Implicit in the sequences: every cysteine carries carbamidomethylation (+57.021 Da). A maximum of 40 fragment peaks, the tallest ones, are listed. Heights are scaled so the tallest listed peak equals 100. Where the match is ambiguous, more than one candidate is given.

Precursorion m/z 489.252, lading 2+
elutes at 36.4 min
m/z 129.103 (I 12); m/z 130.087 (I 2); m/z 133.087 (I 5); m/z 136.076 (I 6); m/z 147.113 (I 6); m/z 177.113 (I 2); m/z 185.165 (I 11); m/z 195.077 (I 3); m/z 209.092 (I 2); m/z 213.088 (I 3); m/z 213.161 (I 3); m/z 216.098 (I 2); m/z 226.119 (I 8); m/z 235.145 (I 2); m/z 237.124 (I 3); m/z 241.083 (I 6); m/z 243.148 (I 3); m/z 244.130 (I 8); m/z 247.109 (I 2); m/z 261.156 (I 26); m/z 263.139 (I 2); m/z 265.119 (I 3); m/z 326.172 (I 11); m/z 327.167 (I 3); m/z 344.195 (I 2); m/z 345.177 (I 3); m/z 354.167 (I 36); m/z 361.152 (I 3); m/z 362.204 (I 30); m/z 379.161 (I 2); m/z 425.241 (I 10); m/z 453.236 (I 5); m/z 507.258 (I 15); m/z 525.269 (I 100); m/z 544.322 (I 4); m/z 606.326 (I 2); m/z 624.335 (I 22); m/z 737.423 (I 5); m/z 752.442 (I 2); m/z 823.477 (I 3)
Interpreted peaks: 129.103 (y1-H2O+) | 130.087 (y1-NH3+) | 136.076 (immonium Y) | 147.113 (y1+) | 185.165 (internal LV-CO) | 213.088 (a2+) | 213.161 (internal LV) | 216.098 (internal TN) | 237.124 (internal YT-CO) | 241.083 (b2+) | 243.148 (y2-H2O+) | 244.130 (y2-NH3+) | 247.109 (internal YT-H2O) | 261.156 (y2+) | 263.139 (y4++) | 265.119 (internal YT) | 326.172 (a3+) | 344.195 (y3-H2O+) | 345.177 (y3-NH3+) | 354.167 (b3+) | 361.152 (internal YTN-H2O) | 362.204 (y3+) | 379.161 (internal YTN) | 425.241 (a4+) | 453.236 (b4+) | 507.258 (y4-H2O+) | 525.269 (y4+) | 606.326 (y5-H2O+) | 624.335 (y5+) | 737.423 (y6+)
Assignment: (pyro)-QELVYTNK (confident)
Intensity explained: 91%; Backbone bonds with an ion: 6 of 7

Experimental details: In terms of species, the sample is from Homo sapiens. Peptides were generated by digestion with trypsin. The data were collected using HCD fragmentation.